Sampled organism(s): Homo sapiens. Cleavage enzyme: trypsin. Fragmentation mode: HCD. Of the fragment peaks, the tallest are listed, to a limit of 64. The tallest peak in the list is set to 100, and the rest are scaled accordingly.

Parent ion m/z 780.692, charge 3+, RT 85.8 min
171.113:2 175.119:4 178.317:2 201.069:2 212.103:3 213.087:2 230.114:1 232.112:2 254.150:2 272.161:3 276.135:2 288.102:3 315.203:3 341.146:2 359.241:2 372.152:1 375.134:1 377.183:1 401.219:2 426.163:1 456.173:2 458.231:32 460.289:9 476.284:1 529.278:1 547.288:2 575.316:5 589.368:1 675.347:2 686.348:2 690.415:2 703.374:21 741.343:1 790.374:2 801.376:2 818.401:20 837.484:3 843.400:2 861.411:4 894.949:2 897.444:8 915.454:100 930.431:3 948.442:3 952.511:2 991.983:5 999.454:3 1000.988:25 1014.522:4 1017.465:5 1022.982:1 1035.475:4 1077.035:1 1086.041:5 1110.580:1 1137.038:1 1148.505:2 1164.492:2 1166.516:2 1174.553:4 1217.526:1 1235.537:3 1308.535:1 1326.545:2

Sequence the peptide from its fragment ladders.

The precursor ion (m/z 780.692, charge 3+) has a neutral mass of 2339.054 Da.

Take water plus a proton (19.018) as the start and read the y series from the C-terminus:
y1 175.119: +156.101 = R
y3 359.241: +184.122 = possibly A + L/I
y4 460.289: +101.048 = T
y5 575.316: +115.027 = D
y6 703.374: +128.058 = Q
y7 818.401: +115.027 = D
y8 915.454: +97.053 = P
y9 1014.522: +99.068 = V
y10 1174.553: +160.031 = C(+57.02)
Going from the last y ion to the whole peptide (MH+): 1165.51 = a gap that this step does not resolve

Beginning at a proton (1.007), read the b ions from the N-terminus:
b2 171.113: +170.106 = possibly A + V, or G + L/I
b3 272.161: +101.048 = T
b5 547.288: +275.127 = possibly F + Q, or K + M(+15.99)
b6 675.347: +128.059 = Q
b7 790.374: +115.027 = possibly D
b8 861.411: +71.037 = A
b9 948.442: +87.031 = S
b10 1035.475: +87.033 = S
b11 1166.516: +131.041 = M
b12 1326.545: +160.029 = C(+57.02)

Putting the steps together: [170.106 Da]T[275.127 Da]Q[115.027 Da]ASSMC[Carbamidomethyl]VPDQDT[184.122 Da]R. This is not a full sequence.

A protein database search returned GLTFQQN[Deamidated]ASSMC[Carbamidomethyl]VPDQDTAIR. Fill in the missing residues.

GL accounts for the 170.106 gap (calc. 170.106).
FQ accounts for the 275.127 gap (calc. 275.127).
N[Deamidated] accounts for the 115.027 gap (calc. 115.027).
AI accounts for the 184.122 gap (calc. 184.121).
Whole peptide: calculated 2339.052 Da, measured 2339.054.

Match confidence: firm, 98%
What each peak is: 171.113 b2, 175.119 y1, 213.087 internal PD, 254.150 b3-H2O, 272.161 b3, 276.135 internal FQ, 341.146 internal PDQ, 359.241 y3, 372.152 internal QQN[Deamidated], 377.183 internal TFQ, 401.219 b4-H2O, 456.173 internal PDQD, 458.231 y8++, 460.289 y4, 529.278 b5-H2O, 547.288 b5, 575.316 y5, 675.347 b6, 686.348 y6-NH3, 703.374 y6, 790.374 b7, 801.376 y7-NH3, 818.401 y7, 843.400 b8-H2O, 861.411 b8, 897.444 y8-H2O, 915.454 y8, 930.431 b9-H2O, 948.442 b9, 1014.522 y9, 1017.465 b10-H2O, 1035.475 b10, 1148.505 b11-H2O, 1166.516 b11, 1174.553 y10, 1308.535 b12-H2O, 1326.545 b12